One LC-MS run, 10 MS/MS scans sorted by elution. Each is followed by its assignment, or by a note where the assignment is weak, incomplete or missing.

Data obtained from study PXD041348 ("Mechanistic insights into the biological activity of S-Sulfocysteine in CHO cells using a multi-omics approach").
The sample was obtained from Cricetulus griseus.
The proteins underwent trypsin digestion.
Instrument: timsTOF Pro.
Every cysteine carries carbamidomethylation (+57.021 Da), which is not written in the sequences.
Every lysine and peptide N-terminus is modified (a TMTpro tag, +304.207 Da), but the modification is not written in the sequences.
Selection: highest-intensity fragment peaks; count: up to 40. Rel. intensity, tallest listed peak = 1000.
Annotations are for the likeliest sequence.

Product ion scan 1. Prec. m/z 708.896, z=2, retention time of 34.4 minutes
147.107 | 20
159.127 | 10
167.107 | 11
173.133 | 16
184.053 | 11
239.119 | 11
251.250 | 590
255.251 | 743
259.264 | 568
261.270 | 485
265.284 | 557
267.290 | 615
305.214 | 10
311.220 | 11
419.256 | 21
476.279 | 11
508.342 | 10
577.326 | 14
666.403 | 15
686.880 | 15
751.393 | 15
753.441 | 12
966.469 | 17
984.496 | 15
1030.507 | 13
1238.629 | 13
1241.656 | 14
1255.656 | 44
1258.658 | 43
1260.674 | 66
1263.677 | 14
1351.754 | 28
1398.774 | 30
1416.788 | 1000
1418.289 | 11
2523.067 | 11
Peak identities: {"tag ion": 305.214, "b1": 419.256, "b2": 476.279, "y2": 508.342, "b3": 577.326, "y4": 666.403, "b5": 751.393, "y5": 753.441, "b8": 966.469, "prec": 1416.788}
Assignment: NGTSSGTGK (confidence 0.90)
Calculated mass: 1415.7866 Da
Share of listed intensity explained: 22%
Measured neutral mass: 1415.777 Da

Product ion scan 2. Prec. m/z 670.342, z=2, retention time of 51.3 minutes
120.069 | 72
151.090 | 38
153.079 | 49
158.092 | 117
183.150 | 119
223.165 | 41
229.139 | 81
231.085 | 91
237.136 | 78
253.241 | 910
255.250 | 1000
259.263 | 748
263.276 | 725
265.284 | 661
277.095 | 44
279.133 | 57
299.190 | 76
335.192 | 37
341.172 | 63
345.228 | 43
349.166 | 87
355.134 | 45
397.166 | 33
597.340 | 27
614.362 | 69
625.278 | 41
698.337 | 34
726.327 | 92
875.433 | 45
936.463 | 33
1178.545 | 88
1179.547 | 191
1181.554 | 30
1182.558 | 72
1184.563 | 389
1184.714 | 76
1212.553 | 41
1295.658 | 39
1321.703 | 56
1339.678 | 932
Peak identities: {"y1-17": 158.092, "y5-17": 597.340, "y5": 614.362, "b2": 625.278, "a3": 698.337, "b3": 726.327, "y7": 875.433, "b5": 936.463, "prec": 1339.678}
Assignment: CCTPLQTR (confidence 0.90)
Calculated mass: 1338.6709 Da
Share of listed intensity explained: 19%
Measured neutral mass: 1338.669 Da

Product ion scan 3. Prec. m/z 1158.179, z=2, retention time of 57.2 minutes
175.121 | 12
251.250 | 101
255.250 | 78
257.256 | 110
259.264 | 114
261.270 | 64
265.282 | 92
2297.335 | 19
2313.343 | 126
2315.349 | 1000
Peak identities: {"y1": 175.121, "prec": 2315.349}
Assignment: QATENAKEEVKR (confidence 0.60)
Measured neutral mass: 2314.343 Da

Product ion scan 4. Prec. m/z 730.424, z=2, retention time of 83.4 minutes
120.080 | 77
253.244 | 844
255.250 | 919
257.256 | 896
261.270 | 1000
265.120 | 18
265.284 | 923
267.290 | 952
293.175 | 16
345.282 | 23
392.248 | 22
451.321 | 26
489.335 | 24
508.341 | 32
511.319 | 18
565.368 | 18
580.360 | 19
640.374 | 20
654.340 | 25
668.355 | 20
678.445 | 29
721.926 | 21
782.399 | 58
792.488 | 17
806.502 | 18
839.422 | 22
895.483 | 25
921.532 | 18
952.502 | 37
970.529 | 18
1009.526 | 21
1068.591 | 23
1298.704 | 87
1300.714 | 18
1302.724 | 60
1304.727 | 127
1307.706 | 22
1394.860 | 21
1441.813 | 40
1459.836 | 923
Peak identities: {"F immonium": 120.080, "b1": 392.248, "y1": 451.321, "y2": 508.341, "a2": 511.319, "b3": 668.355, "y4": 678.445, "b4": 782.399, "y5": 792.488, "b5": 839.422, "y6": 921.532, "b6": 952.502, "b7": 1009.526, "y7": 1068.591, "prec": 1459.836}
Assignment: SFENGIGK (confidence 0.90)
Calculated mass: 1458.8328 Da
Share of listed intensity explained: 18%
Measured neutral mass: 1458.833 Da

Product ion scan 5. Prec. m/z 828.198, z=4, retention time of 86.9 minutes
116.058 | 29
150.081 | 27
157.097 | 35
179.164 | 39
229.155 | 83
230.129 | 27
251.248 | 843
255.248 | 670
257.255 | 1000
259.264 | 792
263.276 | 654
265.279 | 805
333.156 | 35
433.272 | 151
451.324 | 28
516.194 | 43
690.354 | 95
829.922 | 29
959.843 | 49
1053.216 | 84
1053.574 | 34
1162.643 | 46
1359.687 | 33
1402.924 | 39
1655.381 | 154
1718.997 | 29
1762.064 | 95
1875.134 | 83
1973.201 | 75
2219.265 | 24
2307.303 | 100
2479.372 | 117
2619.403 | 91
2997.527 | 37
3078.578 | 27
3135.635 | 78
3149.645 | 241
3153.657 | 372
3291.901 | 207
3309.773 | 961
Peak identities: {"b1": 433.272, "y1": 451.324, "b3": 690.354, "y17(3+)": 959.843, "y7": 1762.064, "y8": 1875.134, "y12": 2307.303, "prec": 3309.773}
Assignment: QPCPSESDMVIDEDKSKK (confidence 0.90)
Calculated mass: 3308.7739 Da
Share of listed intensity explained: 19%
Measured neutral mass: 3308.763 Da

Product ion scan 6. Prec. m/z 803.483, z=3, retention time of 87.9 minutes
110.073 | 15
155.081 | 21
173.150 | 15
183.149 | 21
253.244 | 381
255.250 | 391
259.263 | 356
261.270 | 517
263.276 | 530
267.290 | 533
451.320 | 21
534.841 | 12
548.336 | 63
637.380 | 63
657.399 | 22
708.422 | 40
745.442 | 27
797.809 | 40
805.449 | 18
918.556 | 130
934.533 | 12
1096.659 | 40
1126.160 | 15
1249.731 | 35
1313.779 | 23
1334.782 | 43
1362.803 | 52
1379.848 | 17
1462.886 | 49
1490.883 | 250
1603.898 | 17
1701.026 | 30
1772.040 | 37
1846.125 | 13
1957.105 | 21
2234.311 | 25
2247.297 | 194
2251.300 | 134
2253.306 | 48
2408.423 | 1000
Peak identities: {"y1": 451.320, "b4(2+)": 548.336, "y3": 637.380, "y10(2+)": 657.399, "y4": 708.422, "prec-17(3+)": 797.809, "y6": 918.556, "b6": 1249.731, "y10": 1313.779, "b7": 1362.803, "a8": 1462.886, "b8": 1490.883, "b10": 1701.026, "b11": 1772.040, "prec": 2408.423}
Assignment: EQTKPGLQPLAGEK (confidence 0.99)
Calculated mass: 2407.4256 Da
Share of listed intensity explained: 35%
Measured neutral mass: 2407.427 Da

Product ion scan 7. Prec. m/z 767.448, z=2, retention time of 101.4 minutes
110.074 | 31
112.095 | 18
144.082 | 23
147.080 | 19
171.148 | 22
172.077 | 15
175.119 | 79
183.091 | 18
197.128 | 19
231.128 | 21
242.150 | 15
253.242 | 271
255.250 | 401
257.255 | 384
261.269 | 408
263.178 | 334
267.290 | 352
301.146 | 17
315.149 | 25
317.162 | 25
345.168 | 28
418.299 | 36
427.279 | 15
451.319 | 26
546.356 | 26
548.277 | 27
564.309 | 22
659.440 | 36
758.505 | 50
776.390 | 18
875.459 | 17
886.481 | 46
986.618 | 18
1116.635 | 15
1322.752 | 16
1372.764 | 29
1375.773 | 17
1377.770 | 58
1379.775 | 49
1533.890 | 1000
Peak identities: {"y1": 175.119, "b1": 418.299, "b2": 546.356, "y5": 548.277, "b3": 659.440, "b4": 758.505, "y7": 776.390, "y8": 875.459, "b6": 986.618, "prec": 1533.890}
Assignment: LQLVVESSAQR (confidence 0.90)
Calculated mass: 1532.8847 Da
Share of listed intensity explained: 32%
Measured neutral mass: 1532.881 Da

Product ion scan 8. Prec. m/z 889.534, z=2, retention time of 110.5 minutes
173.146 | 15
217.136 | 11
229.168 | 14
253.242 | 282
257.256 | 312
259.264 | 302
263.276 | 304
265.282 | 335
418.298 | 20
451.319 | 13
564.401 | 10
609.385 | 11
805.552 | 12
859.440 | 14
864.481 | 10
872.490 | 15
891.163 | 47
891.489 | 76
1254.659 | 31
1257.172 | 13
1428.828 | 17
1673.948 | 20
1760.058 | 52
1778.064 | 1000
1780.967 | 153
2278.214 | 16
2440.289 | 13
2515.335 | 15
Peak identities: {"b1": 418.298, "y1": 451.319, "y2": 564.401, "y4": 805.552, "b6": 872.490, "prec": 1778.064}
Assignment: LGGPQDTLQLK (confidence 0.90)
Calculated mass: 1777.0595 Da
Share of listed intensity explained: 34%
Measured neutral mass: 1777.053 Da
Further peaks fit a co-eluting peptide: SPFEVYVDKSQGDASK (3+), giving y3 609.385, b5 864.481, y8 1428.828, b9 1673.948, y15 2278.214

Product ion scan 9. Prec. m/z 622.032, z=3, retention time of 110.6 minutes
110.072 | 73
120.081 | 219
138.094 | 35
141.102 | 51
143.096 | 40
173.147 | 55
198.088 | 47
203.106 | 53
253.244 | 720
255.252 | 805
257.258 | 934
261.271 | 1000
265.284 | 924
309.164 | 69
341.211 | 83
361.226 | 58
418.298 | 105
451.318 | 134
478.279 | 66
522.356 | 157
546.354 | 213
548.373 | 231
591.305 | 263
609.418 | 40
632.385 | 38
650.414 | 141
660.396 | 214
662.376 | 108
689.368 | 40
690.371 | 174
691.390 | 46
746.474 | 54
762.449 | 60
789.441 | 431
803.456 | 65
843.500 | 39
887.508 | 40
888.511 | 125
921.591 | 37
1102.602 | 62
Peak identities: {"F immonium": 120.081, "y1": 451.318, "y2": 548.373, "b3": 591.305, "y3-17": 632.385, "a4": 662.376, "b4": 690.371, "y4": 746.474, "b5": 803.456}
Assignment: DGNVIFPAPTPK (confidence 0.90)
Calculated mass: 1863.0751 Da
Share of listed intensity explained: 16%
Measured neutral mass: 1863.074 Da
Further peaks fit a co-eluting peptide: LQNEVVDLQAK (3+), giving y2 522.356, b2 546.354, y3 650.414, b3 660.396, b4 789.441, b5 888.511, b7 1102.602

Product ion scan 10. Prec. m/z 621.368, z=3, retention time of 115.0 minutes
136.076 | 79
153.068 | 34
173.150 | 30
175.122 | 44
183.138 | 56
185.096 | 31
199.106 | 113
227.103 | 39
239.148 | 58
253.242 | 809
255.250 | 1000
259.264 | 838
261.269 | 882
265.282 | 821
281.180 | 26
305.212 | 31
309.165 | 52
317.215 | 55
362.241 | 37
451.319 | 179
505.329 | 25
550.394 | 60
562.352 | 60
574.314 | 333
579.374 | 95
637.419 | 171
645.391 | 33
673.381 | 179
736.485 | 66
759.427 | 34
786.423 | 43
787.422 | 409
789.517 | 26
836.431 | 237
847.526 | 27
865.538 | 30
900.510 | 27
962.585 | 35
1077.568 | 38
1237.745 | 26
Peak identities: {"tag ion": 305.212, "b1": 362.241, "y1": 451.319, "y2": 550.394, "b3": 574.314, "y3": 637.419, "a4": 645.391, "b4": 673.381, "y4": 736.485, "a5": 759.427, "b5": 787.422, "y5-18": 847.526, "y5": 865.538, "b6": 900.510, "y6": 962.585}
Assignment: GPDVNLPEVSVK (confidence 0.99)
Calculated mass: 1861.0806 Da
Share of listed intensity explained: 23%
Measured neutral mass: 1861.082 Da